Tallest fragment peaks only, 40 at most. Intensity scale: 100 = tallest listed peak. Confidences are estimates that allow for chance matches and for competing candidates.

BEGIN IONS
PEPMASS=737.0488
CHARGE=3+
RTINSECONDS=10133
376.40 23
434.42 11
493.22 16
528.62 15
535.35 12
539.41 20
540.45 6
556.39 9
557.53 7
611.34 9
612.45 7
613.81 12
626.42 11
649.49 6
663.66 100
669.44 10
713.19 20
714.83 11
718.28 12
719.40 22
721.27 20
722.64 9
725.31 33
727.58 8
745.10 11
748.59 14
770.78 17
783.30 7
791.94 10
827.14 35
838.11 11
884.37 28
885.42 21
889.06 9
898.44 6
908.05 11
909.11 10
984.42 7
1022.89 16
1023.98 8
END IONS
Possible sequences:
1. (+229.16)-GIAIDWVAGNVYWTDSGR - 0.90
Calculated monoisotopic mass: 2208.1167 Da; Error: +3.6 ppm; Bond coverage: 4 of 17; Protein: Prolow-density lipoprotein receptor-related protein 1 (LRP1, Q07954); Organism: Homo sapiens
What each peak is:
535.35,y5
663.66,b11++
721.27,y6
745.10,b12++
838.11,b13++
884.37,y7
984.42,b7

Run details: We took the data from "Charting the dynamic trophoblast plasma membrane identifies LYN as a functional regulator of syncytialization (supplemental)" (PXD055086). The biological source of the sample is Homo sapiens. Experimental condition: extract: streptavidin enrichment of proximity-biotinylated plasma membrane proteins. The protease used was trypsin. Tandem mass spectra were obtained on Orbitrap Fusion Lumos by means of CID fragmentation. Fragment tolerance: 0.5 m/z.